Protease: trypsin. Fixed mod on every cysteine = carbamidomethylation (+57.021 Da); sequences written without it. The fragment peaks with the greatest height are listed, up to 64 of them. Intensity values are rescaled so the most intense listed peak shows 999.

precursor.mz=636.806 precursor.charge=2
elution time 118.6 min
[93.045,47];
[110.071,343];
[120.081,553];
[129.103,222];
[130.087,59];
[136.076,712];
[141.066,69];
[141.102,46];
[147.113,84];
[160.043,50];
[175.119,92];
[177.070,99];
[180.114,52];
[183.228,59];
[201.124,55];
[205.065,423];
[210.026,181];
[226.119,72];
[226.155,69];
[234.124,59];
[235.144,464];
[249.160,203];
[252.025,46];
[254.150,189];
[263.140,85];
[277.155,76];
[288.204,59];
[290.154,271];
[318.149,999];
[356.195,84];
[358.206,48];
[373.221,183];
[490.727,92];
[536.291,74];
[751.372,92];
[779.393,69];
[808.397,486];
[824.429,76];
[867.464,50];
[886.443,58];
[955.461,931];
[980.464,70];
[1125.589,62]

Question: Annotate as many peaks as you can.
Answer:
175.119: y1
373.221: y3
751.372: y6
808.397: y7
955.461: y8
205.065: b2
318.149: b3
356.195: y3-NH3
141.066: b2-CH4SO
254.150: b3-CH4SO
177.070: a2
290.154: a3
120.081: F immonium
136.076: Y immonium

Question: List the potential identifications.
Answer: M[+15.9949]GIFGTNYPTR
Estimated confidence: firm

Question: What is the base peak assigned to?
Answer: m/z 318.149 corresponds to b3, i.e. the first 3 residues (MGI), charge 1+.

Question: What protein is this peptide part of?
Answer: UDP-glucose 4-epimerase (AM496_02940, A0ABD4B601, Helicobacter pylori), residues 222 to 232; number of other genes with the same peptide: 11.